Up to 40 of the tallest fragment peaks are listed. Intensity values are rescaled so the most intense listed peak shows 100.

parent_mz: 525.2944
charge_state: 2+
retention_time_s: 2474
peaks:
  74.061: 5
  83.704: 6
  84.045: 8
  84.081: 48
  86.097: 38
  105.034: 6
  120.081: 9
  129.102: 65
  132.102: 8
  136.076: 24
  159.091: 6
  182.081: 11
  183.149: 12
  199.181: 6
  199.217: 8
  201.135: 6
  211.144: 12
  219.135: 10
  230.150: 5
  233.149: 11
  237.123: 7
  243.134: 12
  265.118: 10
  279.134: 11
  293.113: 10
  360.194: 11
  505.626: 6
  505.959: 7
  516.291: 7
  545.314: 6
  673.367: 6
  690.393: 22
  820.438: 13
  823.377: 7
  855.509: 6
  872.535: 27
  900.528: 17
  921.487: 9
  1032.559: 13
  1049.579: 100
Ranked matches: {"KTFQGKPIM": "99%"}
Modifications: none; Calculated mass: 1048.5739 Da; From protein: La-related protein 4 (LARP4, Q71RC2); Position in protein: 260-268; Precursor neutral mass: 1048.574 Da
Peak identities:
| m/z | ion |
|---|---|
| 74.061 | T immonium |
| 84.045 | Q-NH3 immonium |
| 84.081 | K-NH3 immonium |
| 86.097 | L/I immonium |
| 120.081 | F immonium |
| 230.150 | b2 |
| 360.194 | y3 |
| 516.291 | parent-H2O++ |
| 545.314 | y5 |
| 673.367 | y6 |
| 690.393 | b6 |
| 820.438 | y7 |
| 872.535 | a8 |
| 900.528 | b8 |
| 921.487 | y8 |
| 1049.579 | parent |

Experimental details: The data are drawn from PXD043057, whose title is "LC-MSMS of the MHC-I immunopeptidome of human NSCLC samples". Sample: Homo sapiens. Recorded for this sample: material: lung tumor tissue; clinical group: non-small cell lung carcinoma; extract: MHC class I immunoprecipitation (W6/32), eluted peptides. The peptides were analyzed without enzymatic digestion. Analysis was carried out on orbitrap.